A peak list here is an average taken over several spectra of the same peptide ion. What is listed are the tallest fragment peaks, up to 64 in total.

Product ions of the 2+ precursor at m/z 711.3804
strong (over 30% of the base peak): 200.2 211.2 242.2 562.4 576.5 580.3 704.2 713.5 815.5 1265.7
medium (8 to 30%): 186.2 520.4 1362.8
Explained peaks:
y10++: 576.5
y11+: 1265.7
a2+: 242.2
Interpretation: RIAPELYPYGSR - good
Modifications: none
Residues whose order the peaks leave open: A3-R12

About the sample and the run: Sampled organism(s): Zea mays. Fragmentation mode: HCD. Fragment m/z values are accurate only to about 0.5.